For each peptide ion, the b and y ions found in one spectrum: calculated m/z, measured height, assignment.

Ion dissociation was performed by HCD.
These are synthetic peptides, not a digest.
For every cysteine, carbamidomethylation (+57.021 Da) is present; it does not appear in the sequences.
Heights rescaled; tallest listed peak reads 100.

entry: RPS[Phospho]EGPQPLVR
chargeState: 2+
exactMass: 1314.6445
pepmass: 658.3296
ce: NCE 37
peak_mz: [175.119,254.161,274.187,484.324,607.224,709.436,766.457,832.335,895.500]
int: [86,100,7,21,5,14,48,12,48]
ion: ["y1","b2","y2","y4","b5","y6","y7","b7","y8"]

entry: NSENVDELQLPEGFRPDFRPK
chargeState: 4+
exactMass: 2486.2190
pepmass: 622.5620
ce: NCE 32
peak_mz: [147.113,202.082,244.166,331.125,445.168,449.239,544.236,547.335,560.307,624.828,659.263,673.354,729.896,759.415,788.306,793.926,850.468,901.390,972.502,1029.448]
int: [2,3,1,2,3,17,7,19,12,9,3,100,26,2,11,16,2,3,2,4]
ion: ["y1","b2","y2","b3","b4","y11^3","b5","y4","y9^2","y10^2","b6","y11^2","y12^2","y6","b7","y13^2","y14^2","b8","y16^2","b9"]

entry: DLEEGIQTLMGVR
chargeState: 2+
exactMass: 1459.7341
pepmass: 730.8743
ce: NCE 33
peak_mz: [175.119,229.118,274.187,331.209,358.161,462.249,487.203,544.225,575.333,657.309,676.381,804.440,886.415,917.524,974.545,1103.588,1232.630]
int: [18,51,5,27,26,30,4,16,22,5,50,100,2,23,89,53,23]
ion: ["y1","b2","y2","y3","b3","y4","b4","b5","y5","b6","y6","y7","b8","y8","y9","y10","y11"]

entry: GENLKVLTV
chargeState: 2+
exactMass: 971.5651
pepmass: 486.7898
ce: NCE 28
peak_mz: [118.086,187.071,219.134,301.114,332.218,377.727,414.198,428.250,431.286,542.293,559.381,641.362,672.465,754.446,786.508,855.493]
int: [68,59,100,39,4,2,23,6,2,10,47,45,23,72,49,43]
ion: ["y1","b2","y2","b3","y3","b7^2","b4","b8^2","y4","b5","y5","b6","y6","b7","y7","b8"]

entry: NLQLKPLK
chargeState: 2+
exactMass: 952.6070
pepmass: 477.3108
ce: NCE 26
peak_mz: [147.113,228.134,260.197,356.193,357.250,363.747,420.289,485.345,597.372,598.429,726.487,807.509,839.571]
int: [29,47,2,28,49,13,41,20,2,48,100,16,4]
ion: ["y1","b2","y2","b3","y3","y6^2","y7^2","y4","b5","y5","y6","b7","y7"]

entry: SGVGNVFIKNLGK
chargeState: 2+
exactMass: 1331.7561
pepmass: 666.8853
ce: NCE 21
peak_mz: [147.113,204.134,244.129,301.151,415.194,431.261,514.262,545.324,559.356,594.859,672.440,774.414,819.509,918.577,1032.620,1129.636,1186.658]
int: [14,36,16,14,12,31,46,64,38,38,24,12,100,27,11,29,18]
ion: ["y1","y2","b3","b4","b5","y4","b6","y10^2","y5","y11^2","y6","b8","y7","y8","y9","b11","b12"]

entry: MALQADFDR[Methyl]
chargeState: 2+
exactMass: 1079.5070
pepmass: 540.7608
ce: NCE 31
peak_mz: [189.135,203.085,283.632,304.162,316.169,383.180,439.722,444.228,451.230,515.265,566.257,637.294,765.353,878.437,949.474]
int: [19,65,1,5,18,6,6,2,27,1,29,100,63,37,20]
ion: ["y1","b2","y4^2","y2","b3","y6^2","y7^2","b4","y3","b5","y4","y5","y6","y7","y8"]

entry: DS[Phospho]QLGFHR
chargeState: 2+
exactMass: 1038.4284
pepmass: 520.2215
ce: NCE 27
peak_mz: [175.119,312.178,315.180,379.209,411.091,459.246,516.268,524.175,629.352,757.410]
int: [19,15,2,4,4,13,100,2,48,4]
ion: ["y1","y2","y5^2","y6^2","b3","y3","y4","b4","y5","y6"]